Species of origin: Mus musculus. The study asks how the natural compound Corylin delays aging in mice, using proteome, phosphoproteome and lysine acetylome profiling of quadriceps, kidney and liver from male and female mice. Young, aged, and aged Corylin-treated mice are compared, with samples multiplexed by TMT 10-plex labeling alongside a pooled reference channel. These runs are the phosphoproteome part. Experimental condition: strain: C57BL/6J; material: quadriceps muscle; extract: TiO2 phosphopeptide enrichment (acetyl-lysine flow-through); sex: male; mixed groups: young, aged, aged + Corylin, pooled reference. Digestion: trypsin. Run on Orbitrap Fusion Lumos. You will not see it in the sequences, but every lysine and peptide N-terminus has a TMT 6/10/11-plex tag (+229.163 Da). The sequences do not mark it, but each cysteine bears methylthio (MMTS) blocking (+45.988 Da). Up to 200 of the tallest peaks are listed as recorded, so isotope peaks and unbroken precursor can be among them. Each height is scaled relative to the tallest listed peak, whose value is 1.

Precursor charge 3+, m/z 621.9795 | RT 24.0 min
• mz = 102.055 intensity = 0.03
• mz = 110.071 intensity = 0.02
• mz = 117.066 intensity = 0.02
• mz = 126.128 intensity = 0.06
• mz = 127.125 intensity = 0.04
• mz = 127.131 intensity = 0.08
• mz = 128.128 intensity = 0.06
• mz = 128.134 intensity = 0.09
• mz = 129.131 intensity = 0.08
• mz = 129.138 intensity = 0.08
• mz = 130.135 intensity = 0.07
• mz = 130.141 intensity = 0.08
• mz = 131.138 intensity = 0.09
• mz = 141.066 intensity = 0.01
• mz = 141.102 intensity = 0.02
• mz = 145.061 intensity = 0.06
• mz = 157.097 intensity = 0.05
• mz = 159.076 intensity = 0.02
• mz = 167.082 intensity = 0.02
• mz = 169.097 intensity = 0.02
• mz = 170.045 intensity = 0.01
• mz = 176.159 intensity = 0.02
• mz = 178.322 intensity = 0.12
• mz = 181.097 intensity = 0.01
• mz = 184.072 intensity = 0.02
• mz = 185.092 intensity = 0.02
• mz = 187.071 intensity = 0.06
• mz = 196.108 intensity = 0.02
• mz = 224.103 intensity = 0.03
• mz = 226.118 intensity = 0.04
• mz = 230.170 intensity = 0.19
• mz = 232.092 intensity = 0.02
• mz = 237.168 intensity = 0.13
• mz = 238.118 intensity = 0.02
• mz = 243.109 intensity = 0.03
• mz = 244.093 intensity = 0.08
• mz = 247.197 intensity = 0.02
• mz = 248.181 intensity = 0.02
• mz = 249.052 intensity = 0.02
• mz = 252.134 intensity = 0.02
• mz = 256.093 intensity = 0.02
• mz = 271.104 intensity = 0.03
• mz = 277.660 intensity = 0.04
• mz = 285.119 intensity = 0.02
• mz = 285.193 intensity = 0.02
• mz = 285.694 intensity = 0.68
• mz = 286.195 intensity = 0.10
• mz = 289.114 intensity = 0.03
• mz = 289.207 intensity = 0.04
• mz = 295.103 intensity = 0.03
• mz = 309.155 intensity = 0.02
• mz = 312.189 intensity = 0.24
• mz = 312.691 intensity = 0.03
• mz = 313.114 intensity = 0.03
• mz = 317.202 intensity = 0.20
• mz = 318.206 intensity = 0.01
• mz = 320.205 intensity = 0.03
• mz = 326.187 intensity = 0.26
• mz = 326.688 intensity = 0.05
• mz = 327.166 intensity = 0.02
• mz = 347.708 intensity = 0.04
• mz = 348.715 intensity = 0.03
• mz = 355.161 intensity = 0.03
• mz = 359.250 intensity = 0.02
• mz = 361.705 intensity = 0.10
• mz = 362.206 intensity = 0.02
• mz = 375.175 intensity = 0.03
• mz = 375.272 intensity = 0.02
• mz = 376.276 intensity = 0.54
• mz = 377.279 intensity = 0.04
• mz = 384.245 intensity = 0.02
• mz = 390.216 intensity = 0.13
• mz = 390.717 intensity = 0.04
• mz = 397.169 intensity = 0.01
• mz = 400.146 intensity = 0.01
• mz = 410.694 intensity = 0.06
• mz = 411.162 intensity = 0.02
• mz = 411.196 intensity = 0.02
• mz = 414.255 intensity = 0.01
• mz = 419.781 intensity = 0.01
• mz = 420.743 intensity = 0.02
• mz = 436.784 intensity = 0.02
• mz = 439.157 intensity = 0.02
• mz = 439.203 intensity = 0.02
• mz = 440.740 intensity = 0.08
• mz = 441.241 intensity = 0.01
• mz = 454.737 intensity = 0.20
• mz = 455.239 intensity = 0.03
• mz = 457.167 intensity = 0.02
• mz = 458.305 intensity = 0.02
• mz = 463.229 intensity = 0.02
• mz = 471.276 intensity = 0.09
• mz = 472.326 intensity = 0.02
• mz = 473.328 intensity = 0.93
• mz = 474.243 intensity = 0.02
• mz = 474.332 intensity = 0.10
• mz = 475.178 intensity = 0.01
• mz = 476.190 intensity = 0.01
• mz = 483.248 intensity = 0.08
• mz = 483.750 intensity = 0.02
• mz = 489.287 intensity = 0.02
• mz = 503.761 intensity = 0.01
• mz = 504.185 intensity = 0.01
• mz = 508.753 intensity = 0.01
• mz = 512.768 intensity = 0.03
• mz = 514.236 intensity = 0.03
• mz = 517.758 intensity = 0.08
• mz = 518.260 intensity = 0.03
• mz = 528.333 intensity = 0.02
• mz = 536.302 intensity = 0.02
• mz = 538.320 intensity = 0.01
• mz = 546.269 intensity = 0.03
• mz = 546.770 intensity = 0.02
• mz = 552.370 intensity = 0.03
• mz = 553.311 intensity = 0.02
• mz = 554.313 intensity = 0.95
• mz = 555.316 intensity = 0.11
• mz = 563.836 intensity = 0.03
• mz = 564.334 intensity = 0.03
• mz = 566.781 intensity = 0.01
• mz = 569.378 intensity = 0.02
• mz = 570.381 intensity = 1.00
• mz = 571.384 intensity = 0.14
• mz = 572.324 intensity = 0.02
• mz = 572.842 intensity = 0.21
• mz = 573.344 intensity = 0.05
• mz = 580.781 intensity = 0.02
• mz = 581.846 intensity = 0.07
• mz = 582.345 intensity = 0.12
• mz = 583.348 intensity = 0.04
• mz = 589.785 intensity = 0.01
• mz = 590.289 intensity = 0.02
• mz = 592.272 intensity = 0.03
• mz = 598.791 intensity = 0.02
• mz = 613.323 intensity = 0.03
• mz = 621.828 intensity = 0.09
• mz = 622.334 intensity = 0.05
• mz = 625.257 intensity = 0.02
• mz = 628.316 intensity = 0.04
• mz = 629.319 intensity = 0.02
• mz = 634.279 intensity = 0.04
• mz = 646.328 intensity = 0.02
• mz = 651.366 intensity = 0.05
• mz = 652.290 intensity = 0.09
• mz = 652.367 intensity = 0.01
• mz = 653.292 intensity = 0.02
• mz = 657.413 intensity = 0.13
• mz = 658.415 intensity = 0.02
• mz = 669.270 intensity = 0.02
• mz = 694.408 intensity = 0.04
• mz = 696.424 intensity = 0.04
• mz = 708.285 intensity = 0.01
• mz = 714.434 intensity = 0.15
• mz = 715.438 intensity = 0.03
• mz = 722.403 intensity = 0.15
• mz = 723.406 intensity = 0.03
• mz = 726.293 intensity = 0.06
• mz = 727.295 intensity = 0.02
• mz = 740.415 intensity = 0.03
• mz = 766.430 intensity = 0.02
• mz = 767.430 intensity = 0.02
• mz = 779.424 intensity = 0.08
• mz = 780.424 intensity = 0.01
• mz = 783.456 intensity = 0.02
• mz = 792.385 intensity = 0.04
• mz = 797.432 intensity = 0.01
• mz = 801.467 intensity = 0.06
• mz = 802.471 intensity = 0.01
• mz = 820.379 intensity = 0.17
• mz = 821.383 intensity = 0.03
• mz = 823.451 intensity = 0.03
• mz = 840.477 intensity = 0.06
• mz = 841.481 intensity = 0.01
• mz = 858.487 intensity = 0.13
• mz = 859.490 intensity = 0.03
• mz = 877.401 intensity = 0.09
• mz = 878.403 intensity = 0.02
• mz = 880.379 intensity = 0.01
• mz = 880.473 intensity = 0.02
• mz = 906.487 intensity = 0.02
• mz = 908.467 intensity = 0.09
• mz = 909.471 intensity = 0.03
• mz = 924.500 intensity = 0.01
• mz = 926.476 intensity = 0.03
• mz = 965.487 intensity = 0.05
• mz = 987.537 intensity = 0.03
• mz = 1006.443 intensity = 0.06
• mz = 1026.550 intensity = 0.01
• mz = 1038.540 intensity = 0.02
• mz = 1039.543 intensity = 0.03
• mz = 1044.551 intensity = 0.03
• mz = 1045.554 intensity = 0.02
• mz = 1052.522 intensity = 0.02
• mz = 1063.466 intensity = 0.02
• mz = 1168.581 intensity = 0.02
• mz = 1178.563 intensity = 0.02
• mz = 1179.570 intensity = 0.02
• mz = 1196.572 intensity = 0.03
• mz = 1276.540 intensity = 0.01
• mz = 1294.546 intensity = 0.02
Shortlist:
1. SPGT[Phospho]PAGEGSGSPPK, near certain
Mods: phosphorylation on T4
Chemical formula: C71[13C]8H129N18[15N]2O29P
Error: -0.8 ppm
From protein: Alpha-adducin (Add1, Q9QYC0)
Location: 355-369
Organism: Mus musculus
Precursor neutral mass: 1862.917 Da
Residues the ladder does not order: P5-A6
Fragment assignments: 570.38 [y3], 554.31 [b4-H3PO4], 473.33 [y2], 285.69 [y3^2], 376.28 [y1], 317.20 [b1], 230.17 [whole tag], 820.38 [b6], 722.40 [b6-H3PO4], 714.43 [y5], 571.38 [y3 isotope], 237.17 [y2^2], 657.41 [y4], 858.49 [y7], 555.32 [b4-H3PO4 isotope], 474.33 [y2 isotope], 286.20 [y3^2 isotope], 908.47 [b8-H3PO4], 471.28 [b3], 131.14 [reporter ion], 128.13 [reporter ion], 877.40 [b7], 652.29 [b4], 130.14 [reporter ion], 779.42 [b7-H3PO4], 129.14 [reporter ion], 129.13 [reporter ion], 244.09 [int GEG], 127.13 [reporter ion], 130.14 [reporter ion], 126.13 [reporter ion], 145.06 [int GS], 801.47 [y6], 187.07 [int GE], 128.13 [reporter ion], 840.48 [y7-H2O], 1006.44 [b8], 651.37 [b5-H3PO4], 965.49 [b9-H3PO4], 157.10 [int SP-CO], 696.42 [y5-H2O], 127.13 [reporter ion], 792.39 [a6], 226.12 [int PAG], 634.28 [b4-H2O], 289.21 [a1], 377.28 [y1 isotope], 715.44 [y5 isotope], 1196.57 [b12-H3PO4], 355.16 [int PAGE], 552.37 [y3-H2O], 821.38 [b6 isotope], 320.21 [y4-H2O^2], 859.49 [y7 isotope], 723.41 [b6-H3PO4 isotope], 289.11 [int GSGS], 1044.55 [y9], 102.06 [immonium E], 909.47 [b8-H3PO4 isotope], 987.54 [y8], 348.72 [y5-H2O^2], 232.09 [int SGS], 185.09 [int SP], 420.74 [y7-H2O^2], 1052.52 [b10-H3PO4], 658.42 [y4 isotope], 169.10 [int PA], 141.10 [int PA-CO], 878.40 [b7 isotope], 653.29 [b4 isotope], 159.08 [int GE-CO], 117.07 [int GS-CO], 1045.55 [y9 isotope], 1063.47 [b9], 167.08 [int SP-H2O], 1294.55 [b12], 783.46 [y6-H2O], 359.25 [y1-NH3], 1276.54 [b12-H2O], 841.48 [y7-H2O isotope], 652.37 [b5-H3PO4 isotope], 1026.55 [y9-H2O], 780.42 [b7-H3PO4 isotope], 504.19 [int PGT[Phospho]PA], 414.26 [b2], 802.47 [y6 isotope], 318.21 [b1 isotope]